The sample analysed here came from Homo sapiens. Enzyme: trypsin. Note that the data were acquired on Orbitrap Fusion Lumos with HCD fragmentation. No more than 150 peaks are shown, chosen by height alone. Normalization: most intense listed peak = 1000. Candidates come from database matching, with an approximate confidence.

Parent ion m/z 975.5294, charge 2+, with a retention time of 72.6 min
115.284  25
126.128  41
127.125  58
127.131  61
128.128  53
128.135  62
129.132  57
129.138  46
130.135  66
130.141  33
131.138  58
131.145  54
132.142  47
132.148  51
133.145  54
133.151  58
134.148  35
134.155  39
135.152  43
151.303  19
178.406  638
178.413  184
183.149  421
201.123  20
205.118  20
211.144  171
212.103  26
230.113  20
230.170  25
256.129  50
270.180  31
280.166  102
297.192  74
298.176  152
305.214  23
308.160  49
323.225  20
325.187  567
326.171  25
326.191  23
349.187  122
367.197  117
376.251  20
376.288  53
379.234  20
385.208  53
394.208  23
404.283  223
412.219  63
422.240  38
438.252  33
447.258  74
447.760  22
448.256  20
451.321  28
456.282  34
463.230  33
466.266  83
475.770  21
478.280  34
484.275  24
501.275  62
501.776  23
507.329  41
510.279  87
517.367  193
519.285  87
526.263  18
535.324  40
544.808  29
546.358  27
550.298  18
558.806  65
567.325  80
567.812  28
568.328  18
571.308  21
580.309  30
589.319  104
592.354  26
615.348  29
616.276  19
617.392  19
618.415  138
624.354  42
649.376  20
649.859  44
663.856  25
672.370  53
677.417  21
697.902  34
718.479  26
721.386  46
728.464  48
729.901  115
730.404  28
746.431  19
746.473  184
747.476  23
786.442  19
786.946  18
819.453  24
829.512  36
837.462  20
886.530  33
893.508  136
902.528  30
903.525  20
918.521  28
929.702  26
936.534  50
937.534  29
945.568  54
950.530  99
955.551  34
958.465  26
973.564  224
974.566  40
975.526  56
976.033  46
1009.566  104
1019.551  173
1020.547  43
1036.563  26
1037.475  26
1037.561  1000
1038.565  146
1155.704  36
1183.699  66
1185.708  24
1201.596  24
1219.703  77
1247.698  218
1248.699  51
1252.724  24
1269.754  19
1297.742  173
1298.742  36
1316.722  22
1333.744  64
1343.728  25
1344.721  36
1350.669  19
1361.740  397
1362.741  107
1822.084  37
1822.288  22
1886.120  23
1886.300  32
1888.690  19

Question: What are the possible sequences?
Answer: [TMTpro]-VLTQM[Oxidation]GSPLNPISSVS
Reliability: 99%
Alternative assignments: none close

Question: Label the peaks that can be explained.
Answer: 205.118 = y2 +VS; 589.319 = y6; 404.283 = b1 +[TMTpro]-V; 517.367 = b2 +L; 618.415 = b3 +T; 746.473 = b4 +Q; 893.508 = b5 +M[Oxidation]; 950.530 = b6 +G; 1037.561 = b7 +S; 1247.698 = b9 +PL; 1361.740 = b10 +N; 571.308 = y6-H2O; 728.464 = b4-H2O; 829.512 = b5-CH4SO; 886.530 = b6-CH4SO; 973.564 = b7-CH4SO; 1019.551 = b7-H2O; 1183.699 = b9-CH4SO; 1297.742 = b10-CH4SO; 1343.728 = b10-H2O; 1344.721 = b10-NH3; 376.288 = a1; 718.479 = a4; 1009.566 = a7; 1219.703 = a9; 1333.744 = a10; 975.526 = parent^2+; 280.166 = int(SPL-H2O); 298.176 = int(SPL); 325.187 = int(PLN); 385.208 = int(PISS); 412.219 = int(SPLN); 422.240 = int(PLNP); 484.275 = int(PISSV); 535.324 = int(PLNPI); 305.214 = whole tag; 126.128 = reporter; 127.125 = reporter; 127.131 = reporter; 128.128 = reporter; 128.135 = reporter; 129.132 = reporter; 129.138 = reporter; 130.135 = reporter; 130.141 = reporter; 131.138 = reporter; 131.145 = reporter; 132.142 = reporter; 132.148 = reporter; 133.145 = reporter; 133.151 = reporter; 134.148 = reporter; 134.155 = reporter; 135.152 = reporter; 326.191 = int(PLN) isotope; 747.476 = b4 isotope; 974.566 = b7-CH4SO isotope; 976.033 = parent^2+ isotope; 1020.547 = b7-H2O isotope; 1038.565 = b7 isotope; 1248.699 = b9 isotope; 1298.742 = b10-CH4SO isotope; 1362.741 = b10 isotope

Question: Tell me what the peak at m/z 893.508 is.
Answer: m/z 893.508 represents b5, namely the first 5 residues (VLTQM), charge 1+.

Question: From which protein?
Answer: Mothers against decapentaplegic homolog 5 (SMAD5, Q99717), residues 450 to 465.